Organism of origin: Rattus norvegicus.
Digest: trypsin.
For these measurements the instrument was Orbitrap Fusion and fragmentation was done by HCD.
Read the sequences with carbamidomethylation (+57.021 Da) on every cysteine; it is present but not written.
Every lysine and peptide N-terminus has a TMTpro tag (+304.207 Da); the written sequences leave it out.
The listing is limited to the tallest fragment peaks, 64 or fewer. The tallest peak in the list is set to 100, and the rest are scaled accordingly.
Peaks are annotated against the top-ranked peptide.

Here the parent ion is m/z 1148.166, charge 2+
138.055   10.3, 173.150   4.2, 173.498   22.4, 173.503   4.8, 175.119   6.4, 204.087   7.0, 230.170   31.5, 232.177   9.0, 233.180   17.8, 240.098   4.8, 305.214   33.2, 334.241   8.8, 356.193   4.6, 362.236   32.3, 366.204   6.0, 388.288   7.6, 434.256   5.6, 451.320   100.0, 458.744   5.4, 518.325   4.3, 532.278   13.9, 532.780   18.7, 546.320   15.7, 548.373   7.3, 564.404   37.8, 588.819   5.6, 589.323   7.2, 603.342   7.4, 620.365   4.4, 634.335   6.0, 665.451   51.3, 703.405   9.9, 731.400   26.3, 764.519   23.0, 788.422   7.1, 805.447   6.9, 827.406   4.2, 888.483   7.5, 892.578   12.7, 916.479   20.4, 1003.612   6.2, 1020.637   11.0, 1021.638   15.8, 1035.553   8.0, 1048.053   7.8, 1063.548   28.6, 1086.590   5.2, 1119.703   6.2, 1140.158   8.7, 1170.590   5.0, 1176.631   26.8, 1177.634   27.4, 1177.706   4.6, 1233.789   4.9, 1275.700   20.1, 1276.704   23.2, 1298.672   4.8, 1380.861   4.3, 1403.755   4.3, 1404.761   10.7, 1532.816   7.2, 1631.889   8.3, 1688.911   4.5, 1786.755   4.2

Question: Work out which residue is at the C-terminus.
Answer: Lysine, K.

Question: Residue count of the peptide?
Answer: 16 residues.

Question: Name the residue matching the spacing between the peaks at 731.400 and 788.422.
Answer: They sit 57.022 apart, and that matches glycine (G) (residue mass 57.021).

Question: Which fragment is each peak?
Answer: 451.32 (y1), 665.45 (y3), 564.40 (y2), 305.21 (intact tag), 362.24 (b1), 1063.55 (b8), 1177.63 (b9 M+1), 1176.63 (b9), 731.40 (b5), 1276.70 (b10 M+1), 764.52 (y4), 916.48 (b7), 1275.70 (b10), 546.32 (b3), 892.58 (y5), 1020.64 (y6), 703.41 (a5), 334.24 (a1), 1035.55 (a8), 888.48 (a7), 603.34 (b4), 788.42 (b6), 1003.61 (y6-NH3), 1119.70 (y7), 356.19 (int VQQ), 1403.76 (b11), 518.33 (a3)

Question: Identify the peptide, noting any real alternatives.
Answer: {"GPSGQGQFLVQQVTLK": "99%"}

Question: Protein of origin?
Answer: Mannosyl-oligosaccharide glucosidase (Mogs, O88941), residues 309 to 324.

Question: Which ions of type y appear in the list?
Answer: y1, y2, y3, y4, y5, y6 and y7.

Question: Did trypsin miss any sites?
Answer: None were missed.